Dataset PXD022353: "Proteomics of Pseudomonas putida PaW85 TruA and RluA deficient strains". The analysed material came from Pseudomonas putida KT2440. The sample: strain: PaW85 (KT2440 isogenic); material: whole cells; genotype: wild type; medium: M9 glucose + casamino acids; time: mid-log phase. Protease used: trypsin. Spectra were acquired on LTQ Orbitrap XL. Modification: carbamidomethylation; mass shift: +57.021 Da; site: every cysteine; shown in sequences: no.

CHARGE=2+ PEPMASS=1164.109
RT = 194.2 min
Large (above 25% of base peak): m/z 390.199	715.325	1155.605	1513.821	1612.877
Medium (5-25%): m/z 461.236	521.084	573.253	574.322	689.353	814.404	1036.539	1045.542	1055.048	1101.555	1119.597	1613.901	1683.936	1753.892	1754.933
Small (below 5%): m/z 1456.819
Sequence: AALSDDAAVGGLQLKLDDLAKGDA
ID confidence: 99%
Competing matches: n/a
Mods: none | Formula: C99H167N27O37 | Calculated mass: 2326.2016 Da | Intensity explained: 85% | Protein: Ancillary SecYEG translocon subunit (PP_0855, Q88PJ5) | Organism: Pseudomonas putida | Precursor neutral mass: 2326.203 Da
Labelled peaks: 390.199 is y4; 461.236 is y5; 573.253 is b6; 574.322 is y6; 689.353 is y7; 715.325 is b8; 814.404 is b9; 1036.539 is y21^2+; 1045.542 is y10; 1119.597 is b23^2+; 1155.605 is p-NH3^2+; 1456.819 is y14; 1513.821 is y15; 1612.877 is y16; 1683.936 is y17; 1753.892 is b18; 1754.933 is y18